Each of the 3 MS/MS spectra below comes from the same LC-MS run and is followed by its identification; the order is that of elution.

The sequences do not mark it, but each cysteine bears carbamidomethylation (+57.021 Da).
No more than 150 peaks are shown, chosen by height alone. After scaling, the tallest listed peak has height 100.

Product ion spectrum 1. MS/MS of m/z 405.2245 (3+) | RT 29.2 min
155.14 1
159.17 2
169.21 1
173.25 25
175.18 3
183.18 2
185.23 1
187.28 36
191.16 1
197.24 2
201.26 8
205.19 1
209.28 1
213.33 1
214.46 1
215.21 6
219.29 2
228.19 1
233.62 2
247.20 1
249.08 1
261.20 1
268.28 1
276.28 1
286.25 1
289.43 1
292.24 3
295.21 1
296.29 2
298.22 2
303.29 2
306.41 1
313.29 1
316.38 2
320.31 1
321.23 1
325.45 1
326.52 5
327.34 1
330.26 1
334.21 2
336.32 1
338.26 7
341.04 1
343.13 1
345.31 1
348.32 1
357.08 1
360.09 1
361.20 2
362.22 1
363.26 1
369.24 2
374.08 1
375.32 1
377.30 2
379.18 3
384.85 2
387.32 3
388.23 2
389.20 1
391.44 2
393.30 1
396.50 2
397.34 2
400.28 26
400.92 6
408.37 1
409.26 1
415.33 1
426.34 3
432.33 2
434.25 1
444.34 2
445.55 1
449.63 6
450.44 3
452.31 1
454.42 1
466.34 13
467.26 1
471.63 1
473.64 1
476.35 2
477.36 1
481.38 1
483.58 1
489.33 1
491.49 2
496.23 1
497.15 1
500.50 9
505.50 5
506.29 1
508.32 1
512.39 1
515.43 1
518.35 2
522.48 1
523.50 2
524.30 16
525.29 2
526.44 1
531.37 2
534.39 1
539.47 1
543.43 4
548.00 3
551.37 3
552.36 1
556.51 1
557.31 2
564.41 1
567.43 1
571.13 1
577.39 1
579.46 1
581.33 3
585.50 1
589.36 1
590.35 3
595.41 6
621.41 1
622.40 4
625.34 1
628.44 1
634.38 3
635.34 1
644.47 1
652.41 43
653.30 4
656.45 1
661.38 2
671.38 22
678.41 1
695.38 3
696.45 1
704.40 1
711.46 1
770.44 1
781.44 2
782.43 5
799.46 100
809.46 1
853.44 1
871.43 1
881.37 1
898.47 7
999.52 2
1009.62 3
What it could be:
#1 TLTVFGEYRK, probability 0.99
Modifications: none
Elemental formula: C56H88N14O16
Share of listed intensity explained: 50%
Peak identities:
- 303.29: y2 +RK
- 466.34: y3 +Y
- 595.41: y4 +E
- 652.41: y5 +G
- 799.46: y6 +F
- 400.28: y6++
- 898.47: y7 +V
- 999.52: y8 +T
- 500.50: y8++
- 215.21: b2 +TL
- 634.38: y5-H2O
- 782.43: y6-NH3
- 397.34: b4-H2O
- 187.28: a2
- 387.32: a4
- 467.26: y3 iso1
- 635.34: y5-H2O iso1
- 653.30: y5 iso1

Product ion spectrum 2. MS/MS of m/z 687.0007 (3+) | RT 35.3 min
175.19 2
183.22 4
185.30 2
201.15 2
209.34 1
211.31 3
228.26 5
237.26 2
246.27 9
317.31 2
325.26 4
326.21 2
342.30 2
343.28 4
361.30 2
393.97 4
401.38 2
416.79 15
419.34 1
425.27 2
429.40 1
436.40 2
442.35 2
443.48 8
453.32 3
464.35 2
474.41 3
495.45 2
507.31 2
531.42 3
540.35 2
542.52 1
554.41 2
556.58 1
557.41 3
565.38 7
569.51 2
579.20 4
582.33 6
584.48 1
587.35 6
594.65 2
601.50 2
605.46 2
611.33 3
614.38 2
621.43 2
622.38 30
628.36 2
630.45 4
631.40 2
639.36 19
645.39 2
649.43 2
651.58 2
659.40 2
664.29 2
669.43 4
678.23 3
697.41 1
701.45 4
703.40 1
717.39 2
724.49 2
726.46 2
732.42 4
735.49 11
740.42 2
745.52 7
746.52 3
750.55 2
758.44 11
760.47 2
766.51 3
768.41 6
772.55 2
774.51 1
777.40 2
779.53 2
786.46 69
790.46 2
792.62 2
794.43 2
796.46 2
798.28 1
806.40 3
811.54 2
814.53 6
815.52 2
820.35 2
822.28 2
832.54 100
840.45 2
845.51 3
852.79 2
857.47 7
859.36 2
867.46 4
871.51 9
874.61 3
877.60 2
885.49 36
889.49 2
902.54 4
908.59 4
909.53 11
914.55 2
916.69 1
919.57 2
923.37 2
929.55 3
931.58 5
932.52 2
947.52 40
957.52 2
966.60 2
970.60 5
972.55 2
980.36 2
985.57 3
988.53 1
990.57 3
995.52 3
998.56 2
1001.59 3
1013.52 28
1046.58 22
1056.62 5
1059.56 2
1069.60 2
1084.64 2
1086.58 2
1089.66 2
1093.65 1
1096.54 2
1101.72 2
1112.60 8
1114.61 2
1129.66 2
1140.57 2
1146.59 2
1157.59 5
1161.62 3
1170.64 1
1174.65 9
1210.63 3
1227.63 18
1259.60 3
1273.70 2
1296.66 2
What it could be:
#1 HVTDEGFVQVDPLGGFDAR, probability 0.99
Modifications: none
Elemental formula: C91H135N25O30
Share of listed intensity explained: 60%
Peak identities:
- 246.27: y2 +AR
- 565.38: y5 +GFD
- 622.38: y6 +G
- 735.49: y7 +L
- 832.54: y8 +P
- 416.79: y8++
- 947.52: y9 +D
- 474.41: y9++
- 1046.58: y10 +V
- 1174.65: y11 +Q
- 237.26: b2 +HV
- 453.32: b4 +TD
- 582.33: b5 +E
- 639.36: b6 +G
- 786.46: b7 +F
- 885.49: b8 +V
- 1013.52: b9 +Q
- 507.31: b9++
- 1112.60: b10 +V
- 1227.63: b11 +D
- 228.26: y2-H2O
- 343.28: y3-H2O
- 814.53: y8-H2O
- 768.41: b7-H2O
- 867.46: b8-H2O
- 995.52: b9-H2O
- 758.44: a7
- 815.52: y8-H2O iso1

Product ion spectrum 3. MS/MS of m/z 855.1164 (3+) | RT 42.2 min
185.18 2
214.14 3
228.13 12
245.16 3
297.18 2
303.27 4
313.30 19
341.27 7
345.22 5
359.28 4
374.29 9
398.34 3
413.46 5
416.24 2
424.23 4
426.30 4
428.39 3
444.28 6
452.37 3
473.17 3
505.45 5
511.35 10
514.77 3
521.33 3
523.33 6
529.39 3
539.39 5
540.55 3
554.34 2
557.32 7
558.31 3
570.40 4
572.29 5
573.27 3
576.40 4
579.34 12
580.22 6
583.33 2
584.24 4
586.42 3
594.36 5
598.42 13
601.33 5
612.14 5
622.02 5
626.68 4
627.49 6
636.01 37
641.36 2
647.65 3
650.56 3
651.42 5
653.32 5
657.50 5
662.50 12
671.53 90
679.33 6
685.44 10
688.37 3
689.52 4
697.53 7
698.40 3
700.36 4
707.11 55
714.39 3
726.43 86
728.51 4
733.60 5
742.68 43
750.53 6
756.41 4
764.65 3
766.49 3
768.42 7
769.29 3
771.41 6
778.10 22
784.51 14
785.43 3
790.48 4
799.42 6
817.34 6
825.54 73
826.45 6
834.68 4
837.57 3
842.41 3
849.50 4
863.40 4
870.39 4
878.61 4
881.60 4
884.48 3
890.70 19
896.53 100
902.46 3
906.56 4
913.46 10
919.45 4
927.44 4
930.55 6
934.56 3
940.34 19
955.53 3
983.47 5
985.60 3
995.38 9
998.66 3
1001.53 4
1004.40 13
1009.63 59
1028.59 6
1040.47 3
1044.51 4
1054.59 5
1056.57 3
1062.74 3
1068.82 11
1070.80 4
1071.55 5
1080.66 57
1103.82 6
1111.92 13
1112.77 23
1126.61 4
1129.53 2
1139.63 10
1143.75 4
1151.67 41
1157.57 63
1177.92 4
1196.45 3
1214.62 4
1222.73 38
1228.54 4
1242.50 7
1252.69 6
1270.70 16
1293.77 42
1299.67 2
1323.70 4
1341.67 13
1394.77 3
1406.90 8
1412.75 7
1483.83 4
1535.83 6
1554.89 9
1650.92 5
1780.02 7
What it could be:
#1 LGGISEQVEDEIAAAALAVGASHAGVK, probability 0.99
Modifications: none
Elemental formula: C110H183N31O39
Share of listed intensity explained: 75%
Peak identities:
- 303.27: y3 +GVK
- 374.29: y4 +A
- 511.35: y5 +H
- 598.42: y6 +S
- 726.43: y8 +GA
- 825.54: y9 +V
- 896.53: y10 +A
- 1009.63: y11 +L
- 1080.66: y12 +A
- 1151.67: y13 +A
- 576.40: y13++
- 1222.73: y14 +A
- 1293.77: y15 +A
- 1406.90: y16 +I
- 1535.83: y17 +E
- 768.42: y17++
- 1650.92: y18 +D
- 1780.02: y19 +E
- 890.70: y19++
- 940.34: y20++ +V
- 1004.40: y21++ +Q
- 1068.82: y22++ +E
- 1111.92: y23++ +S
- 228.13: b3 +LGG
- 341.27: b4 +I
- 428.39: b5 +S
- 557.32: b6 +E
- 685.44: b7 +Q
- 784.51: b8 +V
- 913.46: b9 +E
- 1028.59: b10 +D
- 1157.57: b11 +E
- 579.34: b11++
- 1270.70: b12 +I
- 636.01: b12++
- 1341.67: b13 +A
- 671.53: b13++
- 1412.75: b14 +A
- 707.11: b14++
- 1483.83: b15 +A
- 742.68: b15++
- 1554.89: b16 +A
- 778.10: b16++
- 651.42: y7-H2O
- 766.49: b8-H2O
- 1139.63: b11-H2O
- 1252.69: b12-H2O
- 1323.70: b13-H2O
- 662.50: b13-H2O++
- 1394.77: b14-H2O
- 313.30: a4
- 995.38: y21-H2O++ or y21-NH3++
- 558.31: b6 iso1
- 785.43: b8 iso1
- 826.45: y9 iso1

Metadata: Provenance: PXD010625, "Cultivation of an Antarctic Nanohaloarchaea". Digestion: trypsin. The mass spectrometer used for acquisition was Orbitrap Fusion Lumos. Fragment tolerance: 0.5 m/z.